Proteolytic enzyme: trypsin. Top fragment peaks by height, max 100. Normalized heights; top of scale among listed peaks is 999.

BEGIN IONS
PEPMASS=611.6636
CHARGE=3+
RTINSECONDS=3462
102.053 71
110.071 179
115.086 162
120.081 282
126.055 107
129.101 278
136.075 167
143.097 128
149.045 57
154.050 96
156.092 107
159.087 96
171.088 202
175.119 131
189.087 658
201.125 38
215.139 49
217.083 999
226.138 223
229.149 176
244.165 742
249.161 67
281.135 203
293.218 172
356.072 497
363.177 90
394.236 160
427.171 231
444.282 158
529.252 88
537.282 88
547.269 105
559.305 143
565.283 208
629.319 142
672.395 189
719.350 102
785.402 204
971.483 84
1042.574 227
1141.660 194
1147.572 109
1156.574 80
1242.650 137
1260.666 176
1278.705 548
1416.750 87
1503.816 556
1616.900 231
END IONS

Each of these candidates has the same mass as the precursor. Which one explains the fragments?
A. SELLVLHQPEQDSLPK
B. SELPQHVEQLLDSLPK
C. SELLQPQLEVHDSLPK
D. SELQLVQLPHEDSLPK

Answer: B

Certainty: 99%
Annotation:
- 110.07: Imm-H
- 129.10: y1-H2O
- 189.09: a2
- 201.13: internal-SL
- 217.08: b2
- 244.17: y2
- 363.18: internal-PQH
- 444.28: y4
- 559.31: y5
- 629.32: b11-NH3++
- 672.40: y6
- 719.35: internal-PQHVEQ
- 1042.57: y9
- 1141.66: y10
- 1278.71: y11
- 1503.82: y13
- 1616.90: y14